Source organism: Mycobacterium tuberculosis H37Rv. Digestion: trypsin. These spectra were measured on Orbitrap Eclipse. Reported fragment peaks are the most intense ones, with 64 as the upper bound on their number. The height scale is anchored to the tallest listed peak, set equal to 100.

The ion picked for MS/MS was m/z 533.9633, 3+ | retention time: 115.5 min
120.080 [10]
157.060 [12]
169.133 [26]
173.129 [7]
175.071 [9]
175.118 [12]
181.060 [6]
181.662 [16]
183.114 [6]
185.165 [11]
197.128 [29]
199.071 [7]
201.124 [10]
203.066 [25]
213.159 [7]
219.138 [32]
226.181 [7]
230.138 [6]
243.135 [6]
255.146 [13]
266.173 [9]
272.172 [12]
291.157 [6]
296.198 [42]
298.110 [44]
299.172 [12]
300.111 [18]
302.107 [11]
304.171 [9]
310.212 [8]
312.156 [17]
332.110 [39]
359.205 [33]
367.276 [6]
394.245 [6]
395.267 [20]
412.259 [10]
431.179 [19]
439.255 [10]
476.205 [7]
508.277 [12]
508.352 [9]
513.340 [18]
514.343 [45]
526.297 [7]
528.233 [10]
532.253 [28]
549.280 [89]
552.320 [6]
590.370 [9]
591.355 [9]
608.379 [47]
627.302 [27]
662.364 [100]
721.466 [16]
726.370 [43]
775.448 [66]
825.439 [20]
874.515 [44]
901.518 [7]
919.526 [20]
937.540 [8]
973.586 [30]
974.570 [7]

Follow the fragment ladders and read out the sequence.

The precursor's neutral mass is 1598.868 Da, given m/z 533.9633 and charge 3+.

y ladder from the C-terminus, baseline water + proton = 19.018:
y1 175.118: +156.100 = R
y2 272.172: +97.054 = P
y3 359.205: +87.033 = S
y4 549.280: +190.075 = W(+3.99)
y5 662.364: +113.084 = L/I
y6 775.448: +113.084 = L/I
y7 874.515: +99.067 = V
y8 973.586: +99.071 = V
Whole peptide (MH+) minus the last y ion: 626.29 = an unassigned stretch

b ladder, read from the N-terminal end, beginning with a proton (1.007):
b2 203.066: +202.059 = maybe A + M, or D + S; order not shown
b3 332.110: +129.044 = E
b4 431.179: +99.069 = V
b5 528.233: +97.054 = P
b6 627.302: +99.069 = V
b7 726.370: +99.068 = V
b8 825.439: +99.069 = V

Putting the steps together: [202.059]EVPVVVLLW[Trp->Kynurenin]SPR. This is not a full sequence. L stands for leucine or isoleucine, which have the same mass.

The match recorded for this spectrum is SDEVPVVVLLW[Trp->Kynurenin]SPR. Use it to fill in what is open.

SD weighs 202.059, for the gap of 202.059.
The whole peptide comes to 1598.867 Da, against 1598.868 measured.

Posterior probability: 90%
Identified fragments: y5 662.364, y4 549.280, y6 775.448, y7 874.515, b7 726.370, internal-VPV 296.198, b3 332.110, y3 359.205, y8 973.586, internal-VP 197.128, y4-NH3 532.253, b6 627.302, internal-VP-CO 169.133, b2 203.066, internal-VPVV 395.267, b8 825.439, b4 431.179, y2-NH3 255.146, y2 272.172, y1 175.118, internal-VL-CO 185.165, b5 528.233, a2 175.071, internal-PVVVL 508.352, internal-VL 213.159